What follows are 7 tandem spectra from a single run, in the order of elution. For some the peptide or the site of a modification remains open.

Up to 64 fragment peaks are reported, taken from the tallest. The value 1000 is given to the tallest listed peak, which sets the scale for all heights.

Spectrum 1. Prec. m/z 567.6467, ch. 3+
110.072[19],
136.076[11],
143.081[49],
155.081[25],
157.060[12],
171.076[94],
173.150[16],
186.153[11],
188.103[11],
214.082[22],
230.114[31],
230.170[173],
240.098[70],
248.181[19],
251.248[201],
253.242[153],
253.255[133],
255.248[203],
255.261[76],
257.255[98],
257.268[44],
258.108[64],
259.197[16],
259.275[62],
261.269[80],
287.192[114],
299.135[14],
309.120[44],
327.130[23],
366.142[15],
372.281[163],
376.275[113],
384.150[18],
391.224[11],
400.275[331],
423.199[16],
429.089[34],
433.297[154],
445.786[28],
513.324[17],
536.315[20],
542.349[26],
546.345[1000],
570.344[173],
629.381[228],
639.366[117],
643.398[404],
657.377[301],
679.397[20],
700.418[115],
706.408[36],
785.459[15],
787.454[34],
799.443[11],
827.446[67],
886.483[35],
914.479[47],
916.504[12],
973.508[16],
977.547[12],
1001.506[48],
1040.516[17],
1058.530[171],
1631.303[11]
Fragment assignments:
P[+15.9949]G-CO internal: 143.081
GP internal: 155.081
P[+15.9949]G internal: 171.076
whole tag: 230.170
P[+15.9949]GS-H2O internal: 240.098
P[+15.9949]GS internal: 258.108
a1: 259.197
b1: 287.192
a2: 372.281
y1: 376.275
b2: 400.275
y2: 433.297
b3: 513.324
a4: 542.349
y3: 546.345
b4: 570.344
a5: 629.381
b5-H2O: 639.366
y4: 643.398
b5: 657.377
y5: 700.418
y6: 787.454
b7: 827.446
a8: 886.483
b8: 914.479
b9: 1001.506
b10-H2O: 1040.516
b10: 1058.530
Proposed peptide: [+229.1629]-GLP[+15.9949]GSP[+15.9949]GSSGPP[+15.9949]GK[+229.1629] (75%) / other (25%)

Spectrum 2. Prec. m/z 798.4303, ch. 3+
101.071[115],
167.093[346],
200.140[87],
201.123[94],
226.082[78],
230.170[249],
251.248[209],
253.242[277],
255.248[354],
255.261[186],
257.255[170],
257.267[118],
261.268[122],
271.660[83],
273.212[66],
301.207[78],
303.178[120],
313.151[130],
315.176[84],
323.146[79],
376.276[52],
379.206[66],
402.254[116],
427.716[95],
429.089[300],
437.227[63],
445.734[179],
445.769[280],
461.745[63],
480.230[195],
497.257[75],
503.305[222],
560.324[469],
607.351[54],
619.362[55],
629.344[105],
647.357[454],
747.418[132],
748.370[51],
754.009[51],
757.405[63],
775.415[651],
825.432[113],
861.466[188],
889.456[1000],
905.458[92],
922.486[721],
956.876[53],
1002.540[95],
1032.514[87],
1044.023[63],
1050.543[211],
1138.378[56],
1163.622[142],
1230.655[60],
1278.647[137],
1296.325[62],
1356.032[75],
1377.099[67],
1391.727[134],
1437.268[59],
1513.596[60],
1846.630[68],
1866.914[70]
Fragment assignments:
Q immonium: 101.071
whole tag: 230.170
a1: 273.212
b1: 301.207
y2: 303.178
PTN internal: 313.151
H[+57.0215]Q internal: 323.146
b2: 402.254
y7²⁺: 461.745
y3-NH3: 480.230
y3: 497.257
b3: 503.305
b4: 560.324
a5: 619.362
b5-H2O: 629.344
b5: 647.357
a6: 747.418
PTNIH[+57.0215]Q internal: 748.370
b6-H2O: 757.405
b6: 775.415
y6: 825.432
a7: 861.466
b7: 889.456
y7-NH3: 905.458
y7: 922.486
b8: 1002.540
y8: 1050.543
y9: 1163.622
b10: 1230.655
y10: 1278.647
y11: 1391.727
Proposed peptide: [+229.1629]-ATTGSQNILDIQPTNIH[+57.0215]QR (90%)
Calculated mass: 2392.2662 Da; Order not fixed by the main ion series: T14-I16, Q18-R19

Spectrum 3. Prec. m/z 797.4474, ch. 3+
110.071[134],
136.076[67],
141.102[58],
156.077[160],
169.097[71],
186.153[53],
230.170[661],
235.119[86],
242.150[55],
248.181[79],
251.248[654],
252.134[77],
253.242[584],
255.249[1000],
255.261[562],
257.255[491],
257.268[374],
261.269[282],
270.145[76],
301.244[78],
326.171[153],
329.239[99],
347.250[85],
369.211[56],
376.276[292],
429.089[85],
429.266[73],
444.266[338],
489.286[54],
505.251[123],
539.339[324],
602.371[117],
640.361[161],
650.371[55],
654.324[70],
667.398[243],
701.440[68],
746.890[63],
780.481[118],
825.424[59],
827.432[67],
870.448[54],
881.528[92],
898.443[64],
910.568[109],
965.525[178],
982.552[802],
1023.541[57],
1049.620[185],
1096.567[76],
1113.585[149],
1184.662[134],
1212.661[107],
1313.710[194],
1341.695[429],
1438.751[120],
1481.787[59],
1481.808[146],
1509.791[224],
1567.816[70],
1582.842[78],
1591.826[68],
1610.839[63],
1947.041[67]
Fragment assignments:
Y immonium: 136.076
whole tag: 230.170
PAT-H2O internal: 252.134
PAT internal: 270.145
a1: 301.244
PLD internal: 326.171
b1: 329.239
b5-NH3²⁺: 369.211
y1: 376.276
b2: 444.266
y2: 539.339
b4-NH3: 640.361
y3-NH3: 650.371
y3: 667.398
b12-NH3²⁺: 746.890
y4: 780.481
y5: 881.528
b7-NH3: 965.525
b7: 982.552
y7: 1049.620
b8-NH3: 1096.567
b8: 1113.585
a9: 1184.662
b9: 1212.661
a10: 1313.710
b10: 1341.695
b11: 1438.751
a12: 1481.787
b12: 1509.791
a13: 1582.842
b13: 1610.839
y15: 1947.041
Proposed peptide: [+229.1629]-VN[+0.9840]GRPLDMVEPATLQYK[+229.1629] (99%)
Calculated mass: 2389.3081 Da; Protein: Small ribosomal subunit protein uS9 (A0A3Q2EBC2); Order not fixed by the main ion series: G3-D7

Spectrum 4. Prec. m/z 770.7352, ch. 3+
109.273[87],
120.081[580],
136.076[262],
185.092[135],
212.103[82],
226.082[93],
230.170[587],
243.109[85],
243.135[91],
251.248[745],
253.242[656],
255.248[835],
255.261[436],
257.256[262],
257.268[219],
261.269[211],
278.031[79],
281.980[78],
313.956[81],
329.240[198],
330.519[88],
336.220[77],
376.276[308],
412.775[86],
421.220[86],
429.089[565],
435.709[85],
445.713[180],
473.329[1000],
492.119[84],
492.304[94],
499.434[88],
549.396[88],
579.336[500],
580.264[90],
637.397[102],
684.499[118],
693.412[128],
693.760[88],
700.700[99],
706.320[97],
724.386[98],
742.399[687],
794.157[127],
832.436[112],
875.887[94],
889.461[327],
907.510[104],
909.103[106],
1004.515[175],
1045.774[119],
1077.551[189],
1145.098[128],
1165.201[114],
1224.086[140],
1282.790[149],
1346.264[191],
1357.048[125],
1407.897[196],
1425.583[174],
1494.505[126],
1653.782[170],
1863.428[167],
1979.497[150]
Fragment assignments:
F immonium: 120.081
Y immonium: 136.076
whole tag: 230.170
b1: 329.240
y1: 376.276
y2: 473.329
b2: 492.304
b3: 579.336
y4: 693.412
b4-H2O: 724.386
b4: 742.399
b5: 889.461
Proposed peptide: [+229.1629]-VYSYFNQNLEEGYPK[+229.1629] at M+1 (98%)
Calculated mass: 2308.1781 Da; Order not fixed by the main ion series: N6-E11, G12-Y13

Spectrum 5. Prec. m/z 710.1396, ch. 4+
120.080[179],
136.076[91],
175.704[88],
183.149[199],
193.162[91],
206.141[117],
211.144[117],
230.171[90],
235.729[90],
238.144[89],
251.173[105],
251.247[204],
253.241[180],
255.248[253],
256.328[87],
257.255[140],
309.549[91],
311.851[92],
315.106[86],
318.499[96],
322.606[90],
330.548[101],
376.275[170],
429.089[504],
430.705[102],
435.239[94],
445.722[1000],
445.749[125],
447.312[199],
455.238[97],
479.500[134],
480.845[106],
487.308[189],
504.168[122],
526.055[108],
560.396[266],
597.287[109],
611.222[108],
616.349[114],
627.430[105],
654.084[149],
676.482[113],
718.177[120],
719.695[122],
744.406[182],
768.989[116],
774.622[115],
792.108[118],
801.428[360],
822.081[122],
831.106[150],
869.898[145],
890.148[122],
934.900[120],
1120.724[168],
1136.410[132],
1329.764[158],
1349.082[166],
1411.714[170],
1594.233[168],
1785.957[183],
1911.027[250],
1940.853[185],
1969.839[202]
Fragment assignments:
F immonium: 120.080
Y immonium: 136.076
whole tag: 230.171
y1: 376.275
y2: 447.312
b3: 487.308
y3: 560.396
b4: 616.349
b5: 744.406
b6: 801.428
Proposed peptide: [+229.1629]-TGVEQGPIAGYLAESQNFGQLAK[+229.1629] at M+1 (90%)
Calculated mass: 2835.5173 Da; Protein: enoyl-CoA hydratase (A0A3Q2EJ81); Order not fixed by the main ion series: T1-V3, P7-Q20

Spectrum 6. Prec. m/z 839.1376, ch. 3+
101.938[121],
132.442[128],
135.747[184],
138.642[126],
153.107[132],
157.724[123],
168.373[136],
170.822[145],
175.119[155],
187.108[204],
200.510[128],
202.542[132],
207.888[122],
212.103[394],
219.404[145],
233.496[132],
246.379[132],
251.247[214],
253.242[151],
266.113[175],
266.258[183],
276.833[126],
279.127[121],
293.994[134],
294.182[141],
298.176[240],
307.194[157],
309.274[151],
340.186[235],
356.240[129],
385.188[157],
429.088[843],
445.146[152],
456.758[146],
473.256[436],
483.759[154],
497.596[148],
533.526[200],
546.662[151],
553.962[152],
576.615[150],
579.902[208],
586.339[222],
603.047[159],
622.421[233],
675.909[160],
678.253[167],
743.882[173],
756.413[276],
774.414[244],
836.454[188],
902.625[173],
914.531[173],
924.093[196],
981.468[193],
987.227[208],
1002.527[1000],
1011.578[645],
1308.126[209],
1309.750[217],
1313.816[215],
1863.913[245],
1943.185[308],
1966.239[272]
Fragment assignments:
y1: 175.119
PLS internal: 298.176
PEI internal: 340.186
b2: 473.256
b3: 586.339
b5-H2O: 756.413
b5: 774.414
y8: 914.531
b7: 1002.527
y9: 1011.578
Proposed peptide: [+229.1629]-QDLSTLDVSTLTPLSPEIISR at M+1 (85%) / other (15%)
Calculated mass: 2513.3791 Da; Protein: protein-synthesizing GTPase (A0A3Q2FYI5); Order not fixed by the main ion series: Q1-D2, S4-T5, L6-D7, V8-T12, L14-S20

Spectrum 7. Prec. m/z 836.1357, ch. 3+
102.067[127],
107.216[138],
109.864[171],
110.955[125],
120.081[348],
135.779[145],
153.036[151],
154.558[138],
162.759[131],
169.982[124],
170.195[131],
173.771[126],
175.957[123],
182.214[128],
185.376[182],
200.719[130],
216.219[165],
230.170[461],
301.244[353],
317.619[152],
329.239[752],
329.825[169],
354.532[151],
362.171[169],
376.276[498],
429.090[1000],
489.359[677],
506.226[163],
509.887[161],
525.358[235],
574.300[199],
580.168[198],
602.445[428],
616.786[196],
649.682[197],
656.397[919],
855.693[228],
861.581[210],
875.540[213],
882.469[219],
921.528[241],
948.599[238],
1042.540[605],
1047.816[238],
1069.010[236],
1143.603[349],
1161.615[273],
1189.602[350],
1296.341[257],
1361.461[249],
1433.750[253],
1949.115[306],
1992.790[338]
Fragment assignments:
F immonium: 120.081
whole tag: 230.170
a1: 301.244
b1: 329.239
y1: 376.276
y2: 489.359
b3: 525.358
y3: 602.445
b4: 656.397
y6: 875.540
b8: 1042.540
a9: 1161.615
b9: 1189.602
Proposed peptide: [+229.1629]-VPVMVDN[+0.9840]GFVLTESDAILK[+229.1629] (75%) / other (25%)

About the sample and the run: The sample comes from Cyprinodon variegatus. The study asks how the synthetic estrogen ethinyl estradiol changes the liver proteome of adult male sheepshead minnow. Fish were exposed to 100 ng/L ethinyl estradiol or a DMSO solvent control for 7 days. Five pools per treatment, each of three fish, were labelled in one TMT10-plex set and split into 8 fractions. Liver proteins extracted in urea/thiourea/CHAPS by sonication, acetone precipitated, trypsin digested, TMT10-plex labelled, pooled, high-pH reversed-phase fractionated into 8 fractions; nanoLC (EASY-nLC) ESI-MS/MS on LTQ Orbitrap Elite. Sample details: run type: fraction series; material: liver; sex: male; TMT mix: 5 ethinyl estradiol 100 ng/L pools and 5 solvent control (DMSO) pools; time: 7 days exposure. Proteins were subjected to digestion with trypsin. For these measurements the instrument was LTQ Orbitrap Elite.